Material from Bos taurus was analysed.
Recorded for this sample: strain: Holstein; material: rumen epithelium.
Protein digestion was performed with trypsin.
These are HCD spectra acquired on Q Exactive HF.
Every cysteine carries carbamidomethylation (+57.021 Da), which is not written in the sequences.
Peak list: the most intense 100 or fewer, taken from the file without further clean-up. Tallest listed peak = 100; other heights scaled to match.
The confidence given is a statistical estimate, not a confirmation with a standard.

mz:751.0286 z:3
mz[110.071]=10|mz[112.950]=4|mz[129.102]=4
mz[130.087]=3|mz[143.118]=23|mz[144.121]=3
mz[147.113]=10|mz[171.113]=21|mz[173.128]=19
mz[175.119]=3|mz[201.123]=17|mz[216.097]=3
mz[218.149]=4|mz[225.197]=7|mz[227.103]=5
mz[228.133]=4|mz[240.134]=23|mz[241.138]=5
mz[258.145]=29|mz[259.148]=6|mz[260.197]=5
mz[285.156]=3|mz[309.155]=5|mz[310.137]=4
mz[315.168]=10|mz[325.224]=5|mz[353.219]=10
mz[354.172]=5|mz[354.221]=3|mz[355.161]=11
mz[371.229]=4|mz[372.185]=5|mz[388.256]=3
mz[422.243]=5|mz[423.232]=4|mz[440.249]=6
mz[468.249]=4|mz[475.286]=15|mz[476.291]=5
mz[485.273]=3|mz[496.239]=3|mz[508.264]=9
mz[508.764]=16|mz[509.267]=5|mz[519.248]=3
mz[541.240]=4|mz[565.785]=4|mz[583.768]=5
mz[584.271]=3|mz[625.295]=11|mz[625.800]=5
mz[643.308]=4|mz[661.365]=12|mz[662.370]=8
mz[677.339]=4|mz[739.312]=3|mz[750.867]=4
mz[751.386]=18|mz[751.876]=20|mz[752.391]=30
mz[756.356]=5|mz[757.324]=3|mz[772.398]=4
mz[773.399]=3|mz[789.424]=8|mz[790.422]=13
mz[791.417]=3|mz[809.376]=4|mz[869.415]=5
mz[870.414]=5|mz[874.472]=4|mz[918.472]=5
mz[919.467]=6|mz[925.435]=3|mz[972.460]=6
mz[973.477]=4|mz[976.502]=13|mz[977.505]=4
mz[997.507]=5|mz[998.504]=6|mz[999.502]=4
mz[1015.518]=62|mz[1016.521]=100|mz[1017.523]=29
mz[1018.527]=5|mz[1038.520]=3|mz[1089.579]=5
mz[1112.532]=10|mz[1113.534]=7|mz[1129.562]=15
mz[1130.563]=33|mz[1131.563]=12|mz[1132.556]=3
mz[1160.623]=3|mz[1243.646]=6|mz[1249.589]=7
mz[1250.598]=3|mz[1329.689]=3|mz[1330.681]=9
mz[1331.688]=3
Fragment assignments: immonium H at 110.071, y1-H2O at 129.102, y1-NH3 at 130.087, y1 at 147.113, y2-NH3 at 201.123, y2 at 218.149, a3 at 258.145, a3+i at 259.148, y3-H2O at 315.168, y4 at 496.239, b9^2 at 519.248, b10^2 at 583.768, b10^2+i at 584.271, y5-H2O at 625.295, y5 at 643.308, b7 at 809.376, b15-H2O^2 at 869.415, y8 at 972.460
Top candidate: DGIEKEHVEEISELFYDAK
Probability correct: 0.99
PTMs: none
Molecular formula: C100H151N23O36
Calculated monoisotopic mass: 2250.0692 Da
Bonds covered: 8 of 18
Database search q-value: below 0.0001
Protein: RuvB-like helicase (RUVBL1, A0AAA9S0V6)
Protein positions: 445-463
Organism: Bos taurus
Residues whose order the peaks leave open: D1-H7, V8-E9, S12-L14, Y16-D17
Another precursor seems to contribute: GISLNPEQWSQLK, 2+, precursor 750.40. Ions: b2 at 171.113, y2 at 260.197, b4 at 371.229, y3 at 388.256, y4 at 475.286, b5 at 485.273, y5 at 661.365, y6 at 789.424, y8 at 1015.518, b10 at 1112.532, y9 at 1129.562